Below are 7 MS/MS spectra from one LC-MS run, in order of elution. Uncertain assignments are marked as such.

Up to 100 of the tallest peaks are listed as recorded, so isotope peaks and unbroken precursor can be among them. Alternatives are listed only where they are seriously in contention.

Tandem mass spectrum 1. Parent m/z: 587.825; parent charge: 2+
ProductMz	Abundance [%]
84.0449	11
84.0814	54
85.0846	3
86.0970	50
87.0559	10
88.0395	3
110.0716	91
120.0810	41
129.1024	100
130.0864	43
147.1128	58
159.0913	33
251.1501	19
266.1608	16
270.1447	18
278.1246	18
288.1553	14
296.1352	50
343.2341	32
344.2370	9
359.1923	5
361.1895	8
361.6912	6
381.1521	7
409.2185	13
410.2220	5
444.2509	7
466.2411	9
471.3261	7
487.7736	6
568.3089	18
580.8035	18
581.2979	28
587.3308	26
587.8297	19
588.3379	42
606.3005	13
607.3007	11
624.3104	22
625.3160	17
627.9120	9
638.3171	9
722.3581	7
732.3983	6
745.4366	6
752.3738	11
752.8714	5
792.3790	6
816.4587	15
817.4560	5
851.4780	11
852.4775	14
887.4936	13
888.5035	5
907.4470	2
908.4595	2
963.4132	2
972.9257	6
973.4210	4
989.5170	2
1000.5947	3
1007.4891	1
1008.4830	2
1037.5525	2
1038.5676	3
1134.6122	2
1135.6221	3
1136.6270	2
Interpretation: SSLAAELNKNK
Confidence: 90%
Other possibilities: none close
Assignments:
imm E-H2O 84.0449
imm K-NH3 84.0814
imm K-NH3 isotope 85.0846
imm L/I 86.0970
imm N 87.0559
y(1)-H2O+ 129.1024
y(1)-NH3+ 130.0864
y(1)+ 147.1128
b(3)-H2O+ 270.1447
b(3)+ 288.1553
b(4)+ 359.1923
y(8)++ 444.2509
y(7)+ 816.4587
y(7)+ isotope 817.4560
y(8)+ 887.4936
y(8)+ isotope 888.5035
Probably co-isolated: SAHLTNPWNEHKPVK, charge 3, m/z 586.64; its peaks: b(3)+ 296.1352, y(3)+ 343.2341, b(4)+ 409.2185, y(4)+ 471.3261, b(6)+ 624.3104, y(7)+ 851.4780, b(8)+ 907.4470, y(8)+ 1037.5525, y(9)+ 1134.6122

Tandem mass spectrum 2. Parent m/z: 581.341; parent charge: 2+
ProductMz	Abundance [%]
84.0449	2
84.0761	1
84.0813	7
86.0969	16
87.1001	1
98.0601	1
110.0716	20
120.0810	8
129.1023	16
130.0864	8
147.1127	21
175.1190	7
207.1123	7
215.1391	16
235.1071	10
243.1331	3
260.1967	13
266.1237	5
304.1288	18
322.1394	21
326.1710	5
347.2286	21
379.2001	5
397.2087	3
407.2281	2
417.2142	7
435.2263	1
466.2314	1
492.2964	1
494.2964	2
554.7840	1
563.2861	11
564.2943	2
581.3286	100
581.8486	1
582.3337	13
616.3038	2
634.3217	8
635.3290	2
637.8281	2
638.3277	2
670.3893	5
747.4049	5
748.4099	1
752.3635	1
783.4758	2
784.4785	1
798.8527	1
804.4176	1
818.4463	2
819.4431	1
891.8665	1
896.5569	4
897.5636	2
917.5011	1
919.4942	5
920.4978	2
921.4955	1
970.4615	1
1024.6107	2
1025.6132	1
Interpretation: HQLLPLVADR
Confidence: 99%
Other possibilities: none close
Assignments:
imm Q-NH3 84.0449
imm L/I 86.0969
imm L/I isotope 87.1001
imm H 110.0716
y(1)+ 175.1190
b(2)+ 266.1237
b(4)+ 492.2964
y(6)+ 670.3893
y(7)+ 783.4758
y(7)+ isotope 784.4785
y(8)+ 896.5569
y(8)+ isotope 897.5636
y(9)+ 1024.6107
y(9)+ isotope 1025.6132
Probably co-isolated: EITALAPSTMK, charge 2, m/z 581.31; its peaks: y(1)+ 147.1127, b(2)+ 243.1331, y(3)+ 379.2001, y(4)+ 466.2314, y(5)+ 563.2861, y(6)+ 634.3217, y(7)+ 747.4049, y(8)+ 818.4463, y(9)+ 919.4942

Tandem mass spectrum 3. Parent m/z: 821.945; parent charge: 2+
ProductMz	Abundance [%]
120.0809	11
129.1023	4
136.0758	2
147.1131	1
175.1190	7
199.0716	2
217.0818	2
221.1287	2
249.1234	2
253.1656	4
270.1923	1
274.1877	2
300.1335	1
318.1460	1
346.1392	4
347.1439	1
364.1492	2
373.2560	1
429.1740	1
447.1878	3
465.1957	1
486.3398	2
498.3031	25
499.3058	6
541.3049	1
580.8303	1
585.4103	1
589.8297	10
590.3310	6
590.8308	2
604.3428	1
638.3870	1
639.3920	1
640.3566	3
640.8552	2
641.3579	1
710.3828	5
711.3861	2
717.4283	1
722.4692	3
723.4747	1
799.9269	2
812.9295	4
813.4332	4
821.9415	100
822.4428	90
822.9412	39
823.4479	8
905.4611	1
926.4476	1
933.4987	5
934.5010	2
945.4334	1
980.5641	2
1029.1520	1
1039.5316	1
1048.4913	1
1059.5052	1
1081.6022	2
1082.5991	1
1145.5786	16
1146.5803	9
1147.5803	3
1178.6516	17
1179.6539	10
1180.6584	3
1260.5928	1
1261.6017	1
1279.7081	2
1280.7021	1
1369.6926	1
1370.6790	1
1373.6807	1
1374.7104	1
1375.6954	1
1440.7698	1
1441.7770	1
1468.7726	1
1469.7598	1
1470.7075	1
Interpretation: LRLDPDSEIATTGVR
Confidence: 99%
Other possibilities: none close
Assignments:
y(1)+ 175.1190
b(2)-NH3+ 253.1656
b(2)+ 270.1923
y(2)+ 274.1877
b(4)+ 498.3031
b(4)+ isotope 499.3058
y(6)+ 604.3428
b(6)+ 710.3828
b(6)+ isotope 711.3861
y(7)+ 717.4283
precursor-H2O++ 812.9295
precursor-H2O++ isotope 813.4332
precursor++ 821.9415
precursor++ isotope 822.4428
precursor++ 2nd isotope 822.9412
precursor++ 3rd isotope 823.4479
b(8)+ 926.4476
y(9)+ 933.4987
y(9)+ isotope 934.5010
b(9)+ 1039.5316
y(11)+ 1145.5786
y(11)+ isotope 1146.5803
y(11)+ 2nd isotope 1147.5803
y(12)+ 1260.5928
y(12)+ isotope 1261.6017
b(13)+ 1369.6926
y(13)+ 1373.6807
a(14)+ 1440.7698
a(14)+ isotope 1441.7770
b(14)+ 1468.7726
Probably co-isolated: ESFTPTEEHVLVVR, charge 2, m/z 821.92; its peaks: b(2)+ 217.0818, b(3)+ 364.1492, y(3)+ 373.2560, b(4)+ 465.1957, y(4)+ 486.3398, y(5)+ 585.4103, y(6)+ 722.4692, y(9)+ 1081.6022, y(10)+ 1178.6516, y(11)+ 1279.7081

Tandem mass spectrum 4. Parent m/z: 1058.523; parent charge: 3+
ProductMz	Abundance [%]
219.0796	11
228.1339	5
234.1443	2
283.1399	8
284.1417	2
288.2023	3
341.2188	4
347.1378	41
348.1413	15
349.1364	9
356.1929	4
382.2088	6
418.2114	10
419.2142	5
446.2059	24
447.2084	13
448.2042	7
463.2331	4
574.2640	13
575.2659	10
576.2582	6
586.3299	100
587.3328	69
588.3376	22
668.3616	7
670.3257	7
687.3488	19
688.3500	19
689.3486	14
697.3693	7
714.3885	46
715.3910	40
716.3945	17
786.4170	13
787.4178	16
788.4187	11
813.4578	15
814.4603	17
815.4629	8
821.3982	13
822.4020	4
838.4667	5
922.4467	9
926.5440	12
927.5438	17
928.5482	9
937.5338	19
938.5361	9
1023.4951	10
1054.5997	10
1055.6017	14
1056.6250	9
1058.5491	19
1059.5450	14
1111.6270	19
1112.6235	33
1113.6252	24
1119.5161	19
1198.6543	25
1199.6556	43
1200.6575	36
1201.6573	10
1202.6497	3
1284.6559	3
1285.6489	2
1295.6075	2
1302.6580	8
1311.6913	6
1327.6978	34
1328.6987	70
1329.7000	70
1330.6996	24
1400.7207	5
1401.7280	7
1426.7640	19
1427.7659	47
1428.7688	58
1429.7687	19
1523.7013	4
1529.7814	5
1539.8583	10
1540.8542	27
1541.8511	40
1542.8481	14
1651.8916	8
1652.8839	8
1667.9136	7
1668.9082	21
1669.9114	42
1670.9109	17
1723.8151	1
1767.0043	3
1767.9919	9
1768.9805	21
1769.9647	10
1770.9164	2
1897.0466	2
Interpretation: VGLPSPSSLVPGGSSQLSGNGNSATTGPSGSTTSK
Confidence: 90%
Other possibilities: none close
Assignments:
y(2)+ 234.1443
y(9)+ 821.3982
y(9)+ isotope 822.4020
b(9)+ 838.4667
y(10)+ 922.4467
b(10)+ 937.5338
b(10)+ isotope 938.5361
y(11)+ 1023.4951
y(14)+ 1295.6075
y(17)+ 1523.7013
y(19)+ 1723.8151

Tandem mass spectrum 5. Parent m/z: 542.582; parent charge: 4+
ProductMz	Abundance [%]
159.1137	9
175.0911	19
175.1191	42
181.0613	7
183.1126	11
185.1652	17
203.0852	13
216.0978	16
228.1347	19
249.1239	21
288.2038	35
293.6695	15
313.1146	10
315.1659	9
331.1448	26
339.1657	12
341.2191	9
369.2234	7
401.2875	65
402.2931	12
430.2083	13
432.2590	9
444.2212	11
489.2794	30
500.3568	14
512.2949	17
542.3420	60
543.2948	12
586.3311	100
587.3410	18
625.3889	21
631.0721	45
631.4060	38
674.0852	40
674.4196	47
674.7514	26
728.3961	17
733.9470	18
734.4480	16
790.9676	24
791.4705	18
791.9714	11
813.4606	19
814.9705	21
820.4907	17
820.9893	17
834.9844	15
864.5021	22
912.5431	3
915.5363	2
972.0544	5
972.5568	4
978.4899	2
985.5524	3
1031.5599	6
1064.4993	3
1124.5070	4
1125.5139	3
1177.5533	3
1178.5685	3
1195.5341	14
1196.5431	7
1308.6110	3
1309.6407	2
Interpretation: FEQLISRRPLLLNSVLLR
Confidence: 90%
Other possibilities: none close
Assignments:
y(1)+ 175.1191
a(2)+ 249.1239
y(2)+ 288.2038
int. LLN 341.2191
y(3)+ 401.2875
y(3)+ isotope 402.2931
y(4)+ 500.3568
y(16)+++ 631.0721
y(16)+++ isotope 631.4060
y(17)+++ 674.0852
y(17)+++ isotope 674.4196
y(17)+++ 2nd isotope 674.7514
b(12)++ 733.9470
b(12)++ isotope 734.4480
b(13)++ 790.9676
b(13)++ isotope 791.4705
b(13)++ 2nd isotope 791.9714
Probably co-isolated: AGVSQVLNRLTFASTLSHLR, charge 4, m/z 543.31; its peaks: b(3)+ 228.1347, b(4)+ 315.1659, y(4)+ 512.2949, y(7)+ 813.4606, y(9)+ 1031.5599

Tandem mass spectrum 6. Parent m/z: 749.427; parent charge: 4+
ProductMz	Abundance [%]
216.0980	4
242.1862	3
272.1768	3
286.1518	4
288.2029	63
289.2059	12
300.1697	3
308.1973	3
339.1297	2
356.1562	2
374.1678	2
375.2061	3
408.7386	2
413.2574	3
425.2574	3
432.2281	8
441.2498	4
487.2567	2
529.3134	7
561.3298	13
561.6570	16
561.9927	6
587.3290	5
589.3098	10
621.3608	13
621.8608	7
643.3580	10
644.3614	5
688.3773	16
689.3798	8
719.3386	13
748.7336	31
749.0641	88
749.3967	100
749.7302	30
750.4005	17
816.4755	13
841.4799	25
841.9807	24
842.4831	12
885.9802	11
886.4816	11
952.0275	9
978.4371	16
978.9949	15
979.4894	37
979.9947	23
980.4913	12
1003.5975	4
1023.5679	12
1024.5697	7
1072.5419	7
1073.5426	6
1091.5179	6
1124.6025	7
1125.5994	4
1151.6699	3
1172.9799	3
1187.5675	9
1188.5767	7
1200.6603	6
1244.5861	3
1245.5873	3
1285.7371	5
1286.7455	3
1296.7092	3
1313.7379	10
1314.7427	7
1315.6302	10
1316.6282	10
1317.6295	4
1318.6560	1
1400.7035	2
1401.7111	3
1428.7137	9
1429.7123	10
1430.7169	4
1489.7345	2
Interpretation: QGPPRPPYPPLLPPVFPPPTPPPQVRR
Confidence: 60%
Other possibilities: none close
Assignments:
y(3)-NH3+ 413.2574
y(7)++ 425.2574
b(9)-NH3++ 487.2567
y(15)+++ 561.3298
y(11)++ 621.3608
y(11)++ isotope 621.8608
y(15)++ 841.4799
y(15)++ isotope 841.9807
y(15)++ 2nd isotope 842.4831
b(11)+ 1200.6603
a(12)+ 1285.7371
a(12)+ isotope 1286.7455
b(12)-NH3+ 1296.7092
b(12)+ 1313.7379
b(12)+ isotope 1314.7427
Probably co-isolated: REPFLLSGGDDGALKVWDLR, charge 3, m/z 748.73; its peaks: b(2)+ 286.1518, y(2)+ 288.2029, y(4)+ 589.3098, b(5)+ 643.3580, y(5)+ 688.3773, y(6)+ 816.4755, b(10)+ 1072.5419, b(11)+ 1187.5675, b(12)+ 1244.5861, b(13)+ 1315.6302, y(13)+ 1401.7111, b(14)+ 1428.7137

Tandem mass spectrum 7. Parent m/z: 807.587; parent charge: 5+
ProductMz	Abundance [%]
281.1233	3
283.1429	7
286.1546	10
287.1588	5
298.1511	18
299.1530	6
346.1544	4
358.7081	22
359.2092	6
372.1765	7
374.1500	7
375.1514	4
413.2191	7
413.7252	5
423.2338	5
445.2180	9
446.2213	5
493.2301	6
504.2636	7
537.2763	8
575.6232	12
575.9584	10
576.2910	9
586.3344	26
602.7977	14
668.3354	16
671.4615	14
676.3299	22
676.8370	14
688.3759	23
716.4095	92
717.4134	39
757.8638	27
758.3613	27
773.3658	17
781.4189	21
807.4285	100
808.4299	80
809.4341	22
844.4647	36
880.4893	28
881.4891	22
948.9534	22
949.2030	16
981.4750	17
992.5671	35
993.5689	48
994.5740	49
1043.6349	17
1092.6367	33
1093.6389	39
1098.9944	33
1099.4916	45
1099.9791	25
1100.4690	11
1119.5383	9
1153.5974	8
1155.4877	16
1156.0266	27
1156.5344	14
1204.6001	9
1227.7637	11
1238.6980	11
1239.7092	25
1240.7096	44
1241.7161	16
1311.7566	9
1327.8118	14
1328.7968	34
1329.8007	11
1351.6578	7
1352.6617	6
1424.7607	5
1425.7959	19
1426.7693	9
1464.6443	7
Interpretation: LEEQLDKYEEWADRFEDLPLYFMTFHGQQSIR
Confidence: 90%
Other possibilities: none close
Assignments:
b(3)+ 372.1765
y(7)++ 413.2191
y(9)++ 537.2763
y(14)+++ 575.6232
y(14)+++ isotope 575.9584
y(14)+++ 2nd isotope 576.2910
y(10)++ 602.7977
y(11)++ 676.3299
y(11)++ isotope 676.8370
y(6)+ 688.3759
y(12)++ 757.8638
y(12)++ isotope 758.3613
b(17)++ 1098.9944
b(17)++ isotope 1099.4916
y(10)+ 1204.6001
y(11)+ 1351.6578
y(11)+ isotope 1352.6617

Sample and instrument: Organism: Mus musculus. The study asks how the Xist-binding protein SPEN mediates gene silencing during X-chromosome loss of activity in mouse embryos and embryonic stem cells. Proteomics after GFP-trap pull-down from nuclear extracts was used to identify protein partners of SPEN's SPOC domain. Sample conditions: material: nuclear extract; extract: GFP-trap immunoprecipitate. The digesting enzyme was trypsin. The instrument was Q Exactive HF-X, and the fragmentation method was HCD.